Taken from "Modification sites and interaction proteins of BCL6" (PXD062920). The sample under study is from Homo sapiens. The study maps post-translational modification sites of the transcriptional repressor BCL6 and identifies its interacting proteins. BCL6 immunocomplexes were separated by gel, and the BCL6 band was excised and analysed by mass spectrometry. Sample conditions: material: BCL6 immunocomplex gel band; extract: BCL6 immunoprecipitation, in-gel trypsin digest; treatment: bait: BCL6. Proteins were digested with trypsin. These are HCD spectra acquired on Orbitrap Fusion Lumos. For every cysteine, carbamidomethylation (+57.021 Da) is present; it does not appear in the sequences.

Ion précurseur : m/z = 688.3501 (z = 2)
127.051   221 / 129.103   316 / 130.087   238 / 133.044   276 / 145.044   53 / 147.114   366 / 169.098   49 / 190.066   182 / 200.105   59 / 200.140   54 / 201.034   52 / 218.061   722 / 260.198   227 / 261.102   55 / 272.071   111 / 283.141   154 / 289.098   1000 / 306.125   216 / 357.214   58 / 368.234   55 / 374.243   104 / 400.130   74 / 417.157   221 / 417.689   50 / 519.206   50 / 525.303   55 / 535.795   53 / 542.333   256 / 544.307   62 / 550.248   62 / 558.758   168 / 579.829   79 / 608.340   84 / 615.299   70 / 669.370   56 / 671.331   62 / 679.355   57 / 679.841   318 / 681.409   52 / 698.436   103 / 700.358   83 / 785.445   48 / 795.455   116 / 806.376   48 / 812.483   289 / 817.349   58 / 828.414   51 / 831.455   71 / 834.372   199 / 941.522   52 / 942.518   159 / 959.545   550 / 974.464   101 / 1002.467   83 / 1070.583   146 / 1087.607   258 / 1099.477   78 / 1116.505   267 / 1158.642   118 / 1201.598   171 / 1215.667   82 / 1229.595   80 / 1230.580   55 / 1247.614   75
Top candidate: CGAQFNRPANLK
Chance of being right: 99%
Calculated monoisotopic mass: 1374.6827 Da
Bonds covered: 10 of 11
Taxon: Homo sapiens
Measured neutral mass: 1374.686 Da
Termini: one end was not made by the enzyme
Order taken from the database: P8-A9
Peak annotations:
  289.10 b3+
  218.06 b2+
  959.55 y8+
  147.11 y1+
  679.84 p-NH3++
  129.10 y1-H2O+
  812.48 y7+
  133.04 a1+
  1116.51 b10+
  1087.61 y9+
  542.33 y5+
  130.09 y1-NH3+
  260.20 y2+
  417.16 b4+
  834.37 b7+
  190.07 a2+
  1201.60 a11+
  558.76 b10++
  942.52 y8-NH3+
  283.14 int PAN
  1070.58 y9-NH3+
  1158.64 y10+
  795.46 y7-NH3+
  374.24 y3+
  698.44 y6+
  974.46 a9+
  608.34 y11++
  1002.47 b9+
  1215.67 y11+
  1229.60 b11+
  579.83 y10++
  1099.48 b10-NH3+
  400.13 b4-NH3+
  615.30 b11++
  550.25 b10-NH3++
  544.31 y9++
  200.11 int AQ
  817.35 b7-NH3+
  357.21 y3-NH3+
  525.30 y5-NH3+
  261.10 a3+
  535.80 y9-NH3++
  681.41 y6-NH3+
  417.69 b7++
  169.10 int PA
  806.38 a7+